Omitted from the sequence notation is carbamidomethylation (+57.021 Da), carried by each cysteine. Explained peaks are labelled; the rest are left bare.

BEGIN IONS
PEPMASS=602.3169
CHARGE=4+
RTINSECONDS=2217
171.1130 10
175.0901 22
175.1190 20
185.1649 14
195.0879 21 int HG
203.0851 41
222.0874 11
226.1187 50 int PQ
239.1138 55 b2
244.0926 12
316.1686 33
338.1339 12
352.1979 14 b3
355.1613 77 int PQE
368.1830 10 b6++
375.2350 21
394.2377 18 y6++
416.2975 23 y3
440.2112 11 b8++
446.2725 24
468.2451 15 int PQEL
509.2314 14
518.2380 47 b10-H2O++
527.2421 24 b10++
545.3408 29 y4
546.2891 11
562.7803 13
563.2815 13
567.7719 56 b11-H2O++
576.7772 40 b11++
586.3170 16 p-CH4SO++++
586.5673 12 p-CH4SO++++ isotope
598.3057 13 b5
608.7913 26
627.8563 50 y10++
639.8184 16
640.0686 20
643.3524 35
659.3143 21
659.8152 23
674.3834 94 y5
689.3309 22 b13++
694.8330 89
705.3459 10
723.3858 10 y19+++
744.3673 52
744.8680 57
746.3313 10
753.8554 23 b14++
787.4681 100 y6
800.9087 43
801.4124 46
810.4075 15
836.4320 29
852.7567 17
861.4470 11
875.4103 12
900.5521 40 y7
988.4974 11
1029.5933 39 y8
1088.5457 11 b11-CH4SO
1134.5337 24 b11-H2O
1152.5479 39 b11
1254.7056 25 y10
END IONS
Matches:
#1 THLVM(+15.99)HGSSSVPQELLEEIRK, 0.99
Modified residues: oxidation on M5
Chemical formula: C103H172N30O34S
Theoretical neutral mass: 2405.2373 Da
Explained intensity: 55%
Backbone bonds with an ion: 13 of 20
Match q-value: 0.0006
Protein match: Fructose-1,6-bisphosphate aldolase (fba, Q0KE54)
Protein positions: 227-247
Species: Cupriavidus necator
Neutral mass: 2405.238 Da
Specificity: one end was not made by the enzyme
Stretches of unproven order: T1-H2, V4-M5, G7-S8, P12-Q13, I19-K21

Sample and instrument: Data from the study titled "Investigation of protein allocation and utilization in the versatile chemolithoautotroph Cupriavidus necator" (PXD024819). Sample: Cupriavidus necator H16. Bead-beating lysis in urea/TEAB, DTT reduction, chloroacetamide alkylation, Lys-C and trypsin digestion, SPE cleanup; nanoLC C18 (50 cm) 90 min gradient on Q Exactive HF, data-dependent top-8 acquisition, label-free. Sample details: strain: H16 (DSM 428); genome: GCA_000009285.2; material: whole cells; setting: chemostat steady state; medium: minimal medium, ammonium limitation (fructose carbon source); dilution rate: 0.20 per hour. The peptides come from proteins digested with trypsin. Measured on Q Exactive HF (HCD).